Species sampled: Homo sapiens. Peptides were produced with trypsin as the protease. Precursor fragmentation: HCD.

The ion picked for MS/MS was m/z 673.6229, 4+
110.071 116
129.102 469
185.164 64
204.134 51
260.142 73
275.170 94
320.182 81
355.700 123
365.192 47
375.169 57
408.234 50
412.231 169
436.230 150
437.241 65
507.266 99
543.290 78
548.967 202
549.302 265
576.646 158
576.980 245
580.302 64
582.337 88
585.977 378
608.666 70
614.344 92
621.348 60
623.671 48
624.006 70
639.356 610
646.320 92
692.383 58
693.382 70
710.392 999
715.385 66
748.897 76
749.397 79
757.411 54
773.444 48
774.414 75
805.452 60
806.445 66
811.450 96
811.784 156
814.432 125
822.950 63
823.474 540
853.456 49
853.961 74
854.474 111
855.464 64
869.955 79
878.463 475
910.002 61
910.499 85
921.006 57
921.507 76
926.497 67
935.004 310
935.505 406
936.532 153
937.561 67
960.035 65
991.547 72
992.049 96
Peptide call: MKDSALKVLYLHNNQLLAGGLHAGK
Conf.: 99%
PTMs: none
Calculated monoisotopic mass: 2690.4690 Da
Intensity explained: 74%
Backbone bonds with an ion: 17 of 24
Protein match: Interleukin-36 receptor antagonist protein (IL36RN, Q9UBH0)
Position in protein: 11-35
Organism: Homo sapiens
Observed mass: 2690.462 Da
Order not fixed by the main ion series: M1-K2, S4-L6, Y10-L11, H12-N13, G20-L21, G24-K25
Peak identities:
* 710.392 = y8
* 639.356 = y7
* 823.474 = y9
* 878.463 = b15++
* 129.102 = y1-H2O
* 935.505 = b16++ 13C
* 585.977 = b15+++
* 935.004 = b16++
* 412.231 = y4
* 811.784 = y23+++ 13C
* 814.432 = b14++
* 355.700 = y8++
* 110.071 = imm(H)
* 992.049 = b17++ 13C
* 811.450 = y23+++
* 275.170 = y3
* 646.320 = b6
* 582.337 = y6
* 910.499 = y17++ 13C
* 320.182 = y7++
* 749.397 = b13-NH3++ 13C
* 869.955 = b15-NH3++
* 543.290 = b14+++
* 748.897 = b13-NH3++
* 774.414 = b7
* 853.961 = y16++ 13C
* 260.142 = b2
* 991.547 = b17++
* 624.006 = b16+++ 13C
* 926.497 = b16-NH3++
* 806.445 = b22+++
* 715.385 = y14++
* 437.241 = b8++
* 910.002 = y17++
* 375.169 = b3
* 757.411 = b13++
* 204.134 = y2
* 853.456 = y16++
* 623.671 = b16+++
* 365.192 = LHN internal